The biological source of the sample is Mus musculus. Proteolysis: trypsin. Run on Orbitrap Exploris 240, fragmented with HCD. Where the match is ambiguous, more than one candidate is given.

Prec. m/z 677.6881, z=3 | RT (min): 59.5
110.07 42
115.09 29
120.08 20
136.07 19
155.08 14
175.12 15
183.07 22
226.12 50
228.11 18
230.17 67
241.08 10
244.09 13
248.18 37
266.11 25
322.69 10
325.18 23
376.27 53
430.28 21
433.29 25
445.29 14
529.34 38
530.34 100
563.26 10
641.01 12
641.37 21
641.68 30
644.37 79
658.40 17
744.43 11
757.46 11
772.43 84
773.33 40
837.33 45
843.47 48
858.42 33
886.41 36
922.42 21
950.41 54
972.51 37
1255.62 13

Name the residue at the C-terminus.
Lysine, i.e. K.

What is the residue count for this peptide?
Residue count: 15.

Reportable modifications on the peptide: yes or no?
Yes, it carries a TMT 6/10/11-plex tag on the N-terminus, oxidation on M1, carbamidomethylation on C4 and a TMT 6/10/11-plex tag on K15.

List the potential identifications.
[+229.1629]-M[+15.9949]ADC[+57.0215]GGLPQVVQPGK[+229.1629]
Estimated confidence: 0.99

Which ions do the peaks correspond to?
530.34 = y3; 230.17 = cleaved tag; 950.41 = b7; 376.27 = y1; 837.33 = b6; 773.33 = b6-CH4SO; 886.41 = b7-CH4SO; 433.29 = y2; 325.18 = internal-PQV; 641.37 = y4-NH3; 922.42 = a7; 658.40 = y4; 757.46 = y5; 563.26 = b3